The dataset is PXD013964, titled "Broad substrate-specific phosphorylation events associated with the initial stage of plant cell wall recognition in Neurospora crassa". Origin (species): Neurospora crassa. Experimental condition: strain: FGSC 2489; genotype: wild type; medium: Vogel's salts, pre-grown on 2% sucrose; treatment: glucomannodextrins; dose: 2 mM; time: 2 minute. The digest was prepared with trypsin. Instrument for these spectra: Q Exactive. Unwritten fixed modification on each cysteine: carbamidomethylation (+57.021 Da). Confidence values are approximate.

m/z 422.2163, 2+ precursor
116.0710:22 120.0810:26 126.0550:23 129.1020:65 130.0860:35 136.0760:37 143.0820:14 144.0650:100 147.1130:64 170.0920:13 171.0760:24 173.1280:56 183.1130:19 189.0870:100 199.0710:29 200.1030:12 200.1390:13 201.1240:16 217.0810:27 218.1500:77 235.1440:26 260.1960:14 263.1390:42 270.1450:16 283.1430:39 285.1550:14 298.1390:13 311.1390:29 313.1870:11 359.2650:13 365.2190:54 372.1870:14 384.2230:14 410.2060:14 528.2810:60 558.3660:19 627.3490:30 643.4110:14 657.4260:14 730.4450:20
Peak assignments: 147.1130 = y1 +K, 218.1500 = y2 +A, 365.2190 = y3 +F, 528.2810 = y4 +Y, 627.3490 = y5 +V, 217.0810 = b2 +DT, 129.1020 = y1-H2O, 130.0860 = y1-NH3, 200.1390 = y2-H2O, 201.1240 = y2-NH3, 199.0710 = b2-H2O, 298.1390 = b3-H2O, 189.0870 = a2, 235.1440 = internal-VY-CO, 263.1390 = internal-VY, 283.1430 = internal-YF-CO, 311.1390 = internal-YF, 410.2060 = internal-VYF, 120.0810 = F immonium, 136.0760 = Y immonium
Call: DTVYFAK
Est. probability: 99%
Mods: none | Chemical formula: C40H58N8O12 | Calculated monoisotopic mass: 842.4174 Da | Bond coverage: 5 of 6 | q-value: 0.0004 | Neutral mass: 842.418 Da